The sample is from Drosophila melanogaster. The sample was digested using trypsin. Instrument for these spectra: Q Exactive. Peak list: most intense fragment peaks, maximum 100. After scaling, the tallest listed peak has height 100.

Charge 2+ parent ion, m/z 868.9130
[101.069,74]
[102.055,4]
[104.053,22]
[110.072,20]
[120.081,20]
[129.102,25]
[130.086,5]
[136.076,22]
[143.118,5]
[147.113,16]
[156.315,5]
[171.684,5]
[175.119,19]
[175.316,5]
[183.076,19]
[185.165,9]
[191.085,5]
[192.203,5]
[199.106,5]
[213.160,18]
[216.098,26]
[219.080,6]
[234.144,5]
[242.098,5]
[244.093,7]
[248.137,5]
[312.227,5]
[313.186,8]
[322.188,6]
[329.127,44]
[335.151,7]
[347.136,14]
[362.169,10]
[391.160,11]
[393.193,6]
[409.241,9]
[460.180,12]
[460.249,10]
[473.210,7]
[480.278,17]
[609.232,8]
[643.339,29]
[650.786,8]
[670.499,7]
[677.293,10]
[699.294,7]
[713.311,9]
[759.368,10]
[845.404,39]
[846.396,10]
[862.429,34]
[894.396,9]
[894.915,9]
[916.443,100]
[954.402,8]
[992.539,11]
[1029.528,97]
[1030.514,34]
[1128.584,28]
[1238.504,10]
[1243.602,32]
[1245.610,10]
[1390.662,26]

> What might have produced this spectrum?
{"MSQFDVIASDYAYVK": "almost certain, 99%"}

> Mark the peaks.
y1+: 147.113
y3+: 409.241
y4+: 480.278
y5+: 643.339
y7+: 845.404
y8+: 916.443
y9+: 1029.528
y10+: 1128.584
y11+: 1243.602
y12+: 1390.662
b2+: 219.080
b3+: 347.136
b5+: 609.232
y1-H2O+: 129.102
y1-NH3+: 130.086
b3-H2O+: 329.127
a2+: 191.085
internal-VI-CO: 185.165
internal-VI: 213.160
internal-SQ: 216.098
internal-FDV: 362.169
internal-QFD: 391.160
immonium Q: 101.069
immonium M: 104.053
immonium F: 120.081
immonium Y: 136.076

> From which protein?
GH26702p (CG4669, Q961F4), residues 307 to 321 (shared; other genes: 1).